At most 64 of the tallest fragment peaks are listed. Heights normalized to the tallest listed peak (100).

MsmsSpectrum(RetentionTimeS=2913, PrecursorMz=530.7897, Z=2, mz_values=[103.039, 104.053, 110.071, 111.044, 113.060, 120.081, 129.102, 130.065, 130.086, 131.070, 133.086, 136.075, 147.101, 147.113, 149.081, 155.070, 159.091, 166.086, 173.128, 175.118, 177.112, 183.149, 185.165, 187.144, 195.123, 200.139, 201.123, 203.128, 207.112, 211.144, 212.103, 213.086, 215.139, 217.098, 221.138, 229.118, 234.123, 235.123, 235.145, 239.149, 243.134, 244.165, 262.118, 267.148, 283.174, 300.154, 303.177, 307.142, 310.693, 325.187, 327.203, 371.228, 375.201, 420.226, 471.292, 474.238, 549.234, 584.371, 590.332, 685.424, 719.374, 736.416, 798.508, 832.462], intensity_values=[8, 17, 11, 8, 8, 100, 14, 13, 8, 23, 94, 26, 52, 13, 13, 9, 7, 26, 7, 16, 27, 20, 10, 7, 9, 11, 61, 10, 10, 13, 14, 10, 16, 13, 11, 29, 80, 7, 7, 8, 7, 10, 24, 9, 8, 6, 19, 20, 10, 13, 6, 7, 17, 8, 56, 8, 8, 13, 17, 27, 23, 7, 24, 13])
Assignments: 147.113: y1, 307.142: y2, 420.226: y3, 590.332: y5, 719.374: y6, 832.462: y7, 229.118: b2, 129.102: y1-H2O, 130.086: y1-NH3, 736.416: b7-H2O, 201.123: a2
Peptide call: DLIEGLLC(cam)K
Reliability: 0.99
Runners-up: none in contention
Modified residues: carbamidomethylation on C8; Elemental formula: C46H81N11O15S; Precursor error: +1.3 ppm; Explained intensity: 18%; Bond coverage: 6 of 8

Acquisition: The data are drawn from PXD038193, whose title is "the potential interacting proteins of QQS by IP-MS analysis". Sample organism: Arabidopsis thaliana. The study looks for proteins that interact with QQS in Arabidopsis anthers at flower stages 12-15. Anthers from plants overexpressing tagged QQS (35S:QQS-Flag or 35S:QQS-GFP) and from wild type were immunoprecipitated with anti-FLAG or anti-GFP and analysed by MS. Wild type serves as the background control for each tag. Conditions of this sample: material: anthers; time: flower stage 12-15; genotype: QQS overexpression (35S:QQS-GFP); extract: anti-GFP immunoprecipitation. The protease used was trypsin. The peptide ions were fragmented by HCD; the mass spectrometer was LTQ.